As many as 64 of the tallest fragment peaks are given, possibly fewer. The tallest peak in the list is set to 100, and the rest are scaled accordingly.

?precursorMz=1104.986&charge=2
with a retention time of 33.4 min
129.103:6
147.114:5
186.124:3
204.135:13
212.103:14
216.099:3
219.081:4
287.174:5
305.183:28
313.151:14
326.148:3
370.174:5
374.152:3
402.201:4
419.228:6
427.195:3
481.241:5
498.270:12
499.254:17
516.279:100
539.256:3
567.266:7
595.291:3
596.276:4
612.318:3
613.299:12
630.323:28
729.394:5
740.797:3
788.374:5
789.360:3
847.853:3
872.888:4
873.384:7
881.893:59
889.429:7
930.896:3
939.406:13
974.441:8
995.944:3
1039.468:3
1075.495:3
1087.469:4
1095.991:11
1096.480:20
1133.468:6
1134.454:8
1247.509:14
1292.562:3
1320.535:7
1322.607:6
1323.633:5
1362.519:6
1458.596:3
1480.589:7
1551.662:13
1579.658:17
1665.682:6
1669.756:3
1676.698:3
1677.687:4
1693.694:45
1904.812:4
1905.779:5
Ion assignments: y1 +K 147.114 | y2 +G 204.135 | y3 +T 305.183 | y4 +N 419.228 | y5 +P 516.279 | y6 +N 630.323 | y7 +V 729.394 | y8 +C[Carbamidomethyl] 889.429 | y9 +W 1075.495 | y13 2+ 789.360 | y15 2+ +GQ 881.893 | y16 2+ +N[Deamidated] 939.406 | y17 2+ +L 995.944 | y18 2+ +S 1039.468 | b2 +MS 219.081 | b7 788.374 | b9 +GE 974.441 | b11 +C[Carbamidomethyl]W 1320.535 | b12 +C[Carbamidomethyl] 1480.589 | b12 2+ 740.797 | b13 +V 1579.658 | b14 +N 1693.694 | b16 +PN 1904.812 | y1-H2O 129.103 | y2-H2O 186.124 | y3-H2O 287.174 | y4-NH3 402.201 | y5-H2O 498.270 | y5-NH3 499.254 | y6-H2O 612.318 | y6-NH3 613.299 | y15-H2O 2+ 872.888 | y15-NH3 2+ 873.384 | y16-NH3 2+ 930.896 | a11 1292.562 | a13 1551.662 | precursor-H2O 2+ 1095.991 | precursor-NH3 2+ 1096.480 | int. NP 212.103 | int. NT 216.099 | int. PNT 313.151 | int. NPN 326.148 | int. PNTG 370.174 | int. C[Carbamidomethyl]VN 374.152 | int. NPNT 427.195
Best hit: MSLN[Deamidated]GQRGEC[Carbamidomethyl]WC[Carbamidomethyl]VNPNTGK, probability 99%
Theoretical neutral mass: 2207.9510 Da; Explained intensity: 85%; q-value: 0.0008; Taxon: Homo sapiens; Stretches of unproven order: G5-Q6, G8-E9

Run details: Species sampled: Homo sapiens. The sample: material: conditioned medium; extract: GFP-trap immunoprecipitation after DTBP cross-linking. Digestion was done with trypsin. The instrument in this experiment was Q Exactive HF; ions were fragmented by HCD.